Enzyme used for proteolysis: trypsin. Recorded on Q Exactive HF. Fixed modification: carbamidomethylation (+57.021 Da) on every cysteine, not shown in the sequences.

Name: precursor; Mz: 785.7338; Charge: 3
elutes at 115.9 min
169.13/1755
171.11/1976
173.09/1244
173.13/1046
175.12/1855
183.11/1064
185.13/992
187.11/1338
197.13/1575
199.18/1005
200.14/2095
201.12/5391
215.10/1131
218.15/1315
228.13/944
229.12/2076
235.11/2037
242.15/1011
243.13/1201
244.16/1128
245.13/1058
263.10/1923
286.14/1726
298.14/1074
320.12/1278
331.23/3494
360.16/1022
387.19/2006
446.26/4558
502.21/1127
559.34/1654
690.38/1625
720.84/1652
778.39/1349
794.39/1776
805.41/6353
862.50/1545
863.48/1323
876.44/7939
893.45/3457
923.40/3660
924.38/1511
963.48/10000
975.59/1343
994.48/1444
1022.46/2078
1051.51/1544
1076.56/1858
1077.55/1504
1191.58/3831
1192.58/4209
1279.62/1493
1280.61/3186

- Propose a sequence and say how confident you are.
  FKQAGFDVTGLDLSADMLDLAK
How sure: 99%
Not ruled out: n/a

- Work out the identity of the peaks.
  171.11: internal GL, 185.13: internal LA, 187.11: internal DV-CO, 200.14: y2-H2O, 201.12: y2-NH3, 215.10: internal DV, 218.15: y2, 229.12: internal LD, 235.11: internal FD-CO, 245.13: internal ML, 263.10: internal FD, 286.14: internal GLD, 320.12: internal GFD, 331.23: y3, 360.16: internal DML, 387.19: internal TGLD, 446.26: y4, 559.34: y5, 690.38: y6, 794.39: b7, 805.41: y7, 876.44: y8, 893.45: b8, 963.48: y9, 994.48: b9, 1051.51: b10, 1076.56: y10, 1191.58: y11, 1192.58: y11 isotope, 1279.62: b12

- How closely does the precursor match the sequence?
  Using the theoretical m/z of 785.7349, one obtains an error of -1.4 ppm.